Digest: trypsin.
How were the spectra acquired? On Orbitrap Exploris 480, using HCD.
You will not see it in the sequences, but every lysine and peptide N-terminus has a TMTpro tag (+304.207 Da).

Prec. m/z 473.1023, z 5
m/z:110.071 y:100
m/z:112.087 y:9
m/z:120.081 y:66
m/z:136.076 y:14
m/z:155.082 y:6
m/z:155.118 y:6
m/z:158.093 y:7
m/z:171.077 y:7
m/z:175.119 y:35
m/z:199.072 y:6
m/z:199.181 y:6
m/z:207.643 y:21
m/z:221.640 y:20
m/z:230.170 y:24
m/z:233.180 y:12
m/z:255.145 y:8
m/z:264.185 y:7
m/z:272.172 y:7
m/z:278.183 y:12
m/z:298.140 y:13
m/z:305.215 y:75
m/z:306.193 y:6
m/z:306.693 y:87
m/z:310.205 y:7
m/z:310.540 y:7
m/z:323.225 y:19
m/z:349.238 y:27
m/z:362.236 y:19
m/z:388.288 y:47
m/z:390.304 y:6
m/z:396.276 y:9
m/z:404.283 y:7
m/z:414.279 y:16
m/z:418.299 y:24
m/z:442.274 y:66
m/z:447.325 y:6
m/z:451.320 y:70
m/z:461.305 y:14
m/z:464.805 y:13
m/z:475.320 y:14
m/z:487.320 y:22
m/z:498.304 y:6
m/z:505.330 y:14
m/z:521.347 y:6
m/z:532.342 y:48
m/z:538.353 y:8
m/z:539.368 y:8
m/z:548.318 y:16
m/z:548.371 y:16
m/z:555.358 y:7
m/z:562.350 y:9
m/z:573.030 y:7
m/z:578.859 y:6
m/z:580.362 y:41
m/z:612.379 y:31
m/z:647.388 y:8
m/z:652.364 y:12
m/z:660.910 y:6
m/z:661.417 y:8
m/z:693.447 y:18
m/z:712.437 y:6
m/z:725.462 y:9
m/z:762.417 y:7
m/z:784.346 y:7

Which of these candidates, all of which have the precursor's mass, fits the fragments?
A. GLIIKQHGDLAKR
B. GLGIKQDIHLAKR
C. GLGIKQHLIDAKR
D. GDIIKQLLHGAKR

B. How many b and y ions does each candidate match? 4 for A, 12 for B, 7 for C and 2 for D.

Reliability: secure, 99%
Matched peaks: immonium H = 110.071; cleaved tag = 305.215; b3 = 532.342; y1 = 175.119; b1 = 362.236; b2 = 475.320; y5²⁺ = 464.805; immonium R-NH3 = 112.087; y4²⁺ = 396.276; b5²⁺ = 539.368; b7²⁺ isotope = 661.417; y5³⁺ isotope = 310.540; y1-NH3 = 158.093; y9³⁺ = 573.030; y5³⁺ = 310.205; b7²⁺ = 660.910; y6²⁺ = 521.347; y7²⁺ = 578.859; a2 = 447.325